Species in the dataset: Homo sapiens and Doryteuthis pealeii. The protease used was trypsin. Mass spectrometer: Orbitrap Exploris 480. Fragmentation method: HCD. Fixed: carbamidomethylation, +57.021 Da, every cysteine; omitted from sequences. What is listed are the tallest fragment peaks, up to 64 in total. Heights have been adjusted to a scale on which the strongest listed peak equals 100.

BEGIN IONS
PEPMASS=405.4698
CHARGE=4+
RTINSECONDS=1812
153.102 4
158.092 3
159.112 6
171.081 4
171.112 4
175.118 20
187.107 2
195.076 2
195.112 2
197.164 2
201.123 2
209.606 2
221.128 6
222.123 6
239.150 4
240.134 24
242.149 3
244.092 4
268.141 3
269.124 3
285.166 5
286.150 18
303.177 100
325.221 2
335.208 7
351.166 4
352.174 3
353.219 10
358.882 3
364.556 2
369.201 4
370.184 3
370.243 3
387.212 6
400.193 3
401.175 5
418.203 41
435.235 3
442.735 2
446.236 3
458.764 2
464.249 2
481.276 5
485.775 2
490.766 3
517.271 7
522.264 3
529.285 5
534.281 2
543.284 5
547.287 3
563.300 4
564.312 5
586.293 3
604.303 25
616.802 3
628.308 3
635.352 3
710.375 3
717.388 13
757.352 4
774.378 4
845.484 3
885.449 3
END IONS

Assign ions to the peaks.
[(175.118, "y1"), (303.177, "y2"), (418.203, "y3"), (209.606, "y3^2"), (517.271, "y4"), (604.303, "y5"), (717.388, "y6"), (845.484, "y7"), (370.243, "b3"), (774.378, "b6"), (158.092, "y1-NH3"), (285.166, "y2-H2O"), (286.150, "y2-NH3"), (400.193, "y3-H2O"), (401.175, "y3-NH3"), (586.293, "y5-H2O"), (616.802, "y10-NH3^2"), (239.150, "b2-H2O"), (240.134, "b2-NH3"), (353.219, "b3-NH3"), (481.276, "b4-NH3"), (628.308, "b5-NH3"), (757.352, "b6-NH3"), (885.449, "b7-NH3"), (442.735, "b7-H2O^2"), (543.284, "b9-NH3^2"), (159.112, "SV-CO internal"), (187.107, "SV internal"), (201.123, "LS internal"), (242.149, "LQ internal"), (244.092, "DQ internal")]

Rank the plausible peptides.
QKLQM[Oxidation]EKLSVDQR
Probability correct: 99%

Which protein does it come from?
Non-muscle myosin II heavy chain (Q8SWQ7, Doryteuthis pealeii), residues 968 to 980.

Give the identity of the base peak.
The ion y2 accounts for m/z 303.177: the last 2 residues (QR), charge 1+.

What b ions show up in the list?
b3 and b6.